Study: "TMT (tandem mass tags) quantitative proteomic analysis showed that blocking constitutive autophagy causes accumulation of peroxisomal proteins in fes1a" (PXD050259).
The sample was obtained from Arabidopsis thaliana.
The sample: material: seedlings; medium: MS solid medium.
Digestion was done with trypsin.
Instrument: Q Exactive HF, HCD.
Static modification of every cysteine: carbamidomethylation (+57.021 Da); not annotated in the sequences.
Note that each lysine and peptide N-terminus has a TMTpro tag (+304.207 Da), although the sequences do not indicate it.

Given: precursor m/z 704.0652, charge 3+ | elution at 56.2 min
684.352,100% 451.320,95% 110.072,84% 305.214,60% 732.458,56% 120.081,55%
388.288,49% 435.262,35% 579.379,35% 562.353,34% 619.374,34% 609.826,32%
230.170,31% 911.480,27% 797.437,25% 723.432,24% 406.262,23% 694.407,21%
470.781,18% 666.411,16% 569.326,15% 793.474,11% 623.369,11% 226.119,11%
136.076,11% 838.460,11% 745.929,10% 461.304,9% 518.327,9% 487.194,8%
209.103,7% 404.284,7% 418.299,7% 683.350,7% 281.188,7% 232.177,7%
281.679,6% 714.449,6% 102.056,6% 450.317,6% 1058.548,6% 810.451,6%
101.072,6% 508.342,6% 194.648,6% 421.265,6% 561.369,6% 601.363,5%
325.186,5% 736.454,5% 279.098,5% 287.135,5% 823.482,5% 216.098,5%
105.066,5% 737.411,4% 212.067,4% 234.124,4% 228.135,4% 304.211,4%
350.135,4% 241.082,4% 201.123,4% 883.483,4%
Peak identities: y1 (451.320) | y2 (579.379) | y3 (694.407) | y4 (793.474) | b1 (404.284) | b2 (518.327) | b3 (619.374) | b4 (732.458) | b5++ (435.262) | b6++ (470.781) | b8++ (609.826) | y2-H2O (561.369) | y2-NH3 (562.353) | y2-NH3++ (281.679) | y10-H2O++ (737.411) | b3-H2O (601.363) | b4-H2O (714.449) | internal HA (209.103) | internal NT (216.098) | internal YD (279.098) | internal AYD (350.135) | internal HAYD (487.194) | Q immonium (101.072) | H immonium (110.072) | Y immonium (136.076) | whole tag (305.214)
Ranked matches: {"VNTLHAYDVVDQK": 0.99}
PTMs: only the fixed ones
Monoisotopic mass: 2109.1715 Da
Cleavages seen: 11 of 12
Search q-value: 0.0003
Measured neutral mass: 2109.174 Da
Residues the ladder does not order: Y7-D8